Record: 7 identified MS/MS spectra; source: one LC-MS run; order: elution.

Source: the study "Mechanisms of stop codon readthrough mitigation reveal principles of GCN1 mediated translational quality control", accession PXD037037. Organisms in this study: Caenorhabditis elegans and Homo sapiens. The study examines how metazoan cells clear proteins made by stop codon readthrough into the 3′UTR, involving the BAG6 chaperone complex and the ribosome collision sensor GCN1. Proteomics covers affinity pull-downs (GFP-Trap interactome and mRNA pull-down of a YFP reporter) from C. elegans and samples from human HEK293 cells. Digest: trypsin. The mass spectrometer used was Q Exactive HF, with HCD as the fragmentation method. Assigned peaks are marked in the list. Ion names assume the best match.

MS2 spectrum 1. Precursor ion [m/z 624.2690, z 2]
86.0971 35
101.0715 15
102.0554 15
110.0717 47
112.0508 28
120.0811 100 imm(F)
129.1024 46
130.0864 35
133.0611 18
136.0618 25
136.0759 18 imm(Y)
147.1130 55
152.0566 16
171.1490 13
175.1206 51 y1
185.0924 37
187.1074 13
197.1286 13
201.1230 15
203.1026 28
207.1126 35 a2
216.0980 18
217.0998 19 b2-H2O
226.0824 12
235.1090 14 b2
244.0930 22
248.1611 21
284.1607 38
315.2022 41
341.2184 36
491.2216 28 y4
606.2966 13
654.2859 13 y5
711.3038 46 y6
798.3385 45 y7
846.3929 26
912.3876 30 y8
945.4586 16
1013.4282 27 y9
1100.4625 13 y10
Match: FSTNSGYSNDR, near certain, 99%
Error: +1.6 ppm; Matched intensity: 39%; Cleavages seen: 8 of 10

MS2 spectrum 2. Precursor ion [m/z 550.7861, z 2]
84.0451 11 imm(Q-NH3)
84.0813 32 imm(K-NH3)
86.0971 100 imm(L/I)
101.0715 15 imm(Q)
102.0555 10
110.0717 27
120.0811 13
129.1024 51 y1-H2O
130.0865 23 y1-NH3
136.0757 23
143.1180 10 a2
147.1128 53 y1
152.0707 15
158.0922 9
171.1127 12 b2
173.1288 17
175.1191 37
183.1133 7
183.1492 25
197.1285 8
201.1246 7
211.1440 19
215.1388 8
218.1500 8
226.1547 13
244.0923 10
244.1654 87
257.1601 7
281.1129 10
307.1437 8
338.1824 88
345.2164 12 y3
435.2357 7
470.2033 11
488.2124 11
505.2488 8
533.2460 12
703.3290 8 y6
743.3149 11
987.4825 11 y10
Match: IGGGIDQDPTK, near certain, 98%
Error: +6.1 ppm; Matched intensity: 40%; Cleavages seen: 5 of 10

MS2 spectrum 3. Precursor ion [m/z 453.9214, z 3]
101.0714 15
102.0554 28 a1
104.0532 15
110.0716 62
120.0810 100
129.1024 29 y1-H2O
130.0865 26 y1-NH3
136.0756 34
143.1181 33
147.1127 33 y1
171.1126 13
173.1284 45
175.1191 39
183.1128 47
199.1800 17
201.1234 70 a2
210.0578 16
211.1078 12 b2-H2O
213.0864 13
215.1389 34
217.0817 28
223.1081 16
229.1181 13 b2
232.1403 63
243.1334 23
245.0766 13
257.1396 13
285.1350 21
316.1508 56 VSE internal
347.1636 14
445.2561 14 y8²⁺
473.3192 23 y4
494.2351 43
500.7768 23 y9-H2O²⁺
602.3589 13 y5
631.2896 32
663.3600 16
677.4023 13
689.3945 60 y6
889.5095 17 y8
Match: EVLETVSEGLRK, near certain, 99%
Error: +1.3 ppm; Matched intensity: 35%; Cleavages seen: 6 of 11

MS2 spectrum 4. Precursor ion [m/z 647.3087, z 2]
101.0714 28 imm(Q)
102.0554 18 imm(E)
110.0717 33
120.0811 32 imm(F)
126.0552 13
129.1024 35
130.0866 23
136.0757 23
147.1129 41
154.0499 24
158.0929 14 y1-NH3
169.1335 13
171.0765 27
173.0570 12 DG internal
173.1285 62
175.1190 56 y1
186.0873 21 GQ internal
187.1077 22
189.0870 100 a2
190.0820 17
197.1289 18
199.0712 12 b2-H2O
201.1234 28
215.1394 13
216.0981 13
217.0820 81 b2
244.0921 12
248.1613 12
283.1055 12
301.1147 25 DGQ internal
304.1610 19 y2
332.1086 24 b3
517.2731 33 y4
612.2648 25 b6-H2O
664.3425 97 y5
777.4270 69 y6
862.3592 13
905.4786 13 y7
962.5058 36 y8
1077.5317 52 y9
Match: SEDGQIFNVER, near certain, 99%
Error: +2.4 ppm; Matched intensity: 63%; Cleavages seen: 8 of 10

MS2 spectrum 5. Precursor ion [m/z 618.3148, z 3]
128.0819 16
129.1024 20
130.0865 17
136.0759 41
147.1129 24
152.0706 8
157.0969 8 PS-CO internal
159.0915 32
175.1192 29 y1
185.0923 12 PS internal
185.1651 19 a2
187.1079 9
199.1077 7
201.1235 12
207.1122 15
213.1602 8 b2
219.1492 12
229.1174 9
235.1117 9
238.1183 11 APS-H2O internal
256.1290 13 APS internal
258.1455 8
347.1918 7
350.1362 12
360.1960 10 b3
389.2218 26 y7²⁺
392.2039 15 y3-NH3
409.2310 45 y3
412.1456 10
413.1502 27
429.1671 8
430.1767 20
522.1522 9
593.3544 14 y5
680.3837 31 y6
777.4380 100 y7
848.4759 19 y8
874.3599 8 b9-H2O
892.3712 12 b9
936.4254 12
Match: LVM(+15.99)SGDDSALAPSAIPHR, near certain, 99%
Error: +4.1 ppm; Matched intensity: 52%; Cleavages seen: 9 of 17

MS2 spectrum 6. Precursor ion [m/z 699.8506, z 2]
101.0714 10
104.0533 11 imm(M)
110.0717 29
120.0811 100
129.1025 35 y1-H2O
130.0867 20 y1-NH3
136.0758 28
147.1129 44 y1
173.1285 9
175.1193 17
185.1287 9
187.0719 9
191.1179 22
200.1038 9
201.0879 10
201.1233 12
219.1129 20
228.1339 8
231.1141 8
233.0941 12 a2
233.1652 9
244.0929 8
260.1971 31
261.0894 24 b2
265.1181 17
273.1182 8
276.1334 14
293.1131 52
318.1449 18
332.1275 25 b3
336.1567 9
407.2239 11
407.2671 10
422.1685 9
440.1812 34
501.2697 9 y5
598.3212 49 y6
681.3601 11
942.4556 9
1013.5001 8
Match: MEALELNPPAEGK, very likely, 90%
Error: +0.4 ppm; Matched intensity: 29%; Cleavages seen: 5 of 12

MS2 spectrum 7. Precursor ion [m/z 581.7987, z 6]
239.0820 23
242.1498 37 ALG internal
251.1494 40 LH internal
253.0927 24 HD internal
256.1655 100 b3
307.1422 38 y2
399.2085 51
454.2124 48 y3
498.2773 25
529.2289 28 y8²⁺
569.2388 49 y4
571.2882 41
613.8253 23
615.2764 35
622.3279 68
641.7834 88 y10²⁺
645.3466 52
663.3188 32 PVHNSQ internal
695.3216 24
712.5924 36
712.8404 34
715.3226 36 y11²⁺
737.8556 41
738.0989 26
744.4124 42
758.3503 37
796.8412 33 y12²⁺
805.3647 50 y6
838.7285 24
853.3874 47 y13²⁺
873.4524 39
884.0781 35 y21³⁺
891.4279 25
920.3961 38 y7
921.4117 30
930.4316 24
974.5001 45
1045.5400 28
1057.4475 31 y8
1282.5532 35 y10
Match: ALALGLTPVHNSQVELHLYFPQHDHVDFC(+57.02)K, very likely, 90%
Error: +3.9 ppm; Matched intensity: 51%; Cleavages seen: 12 of 29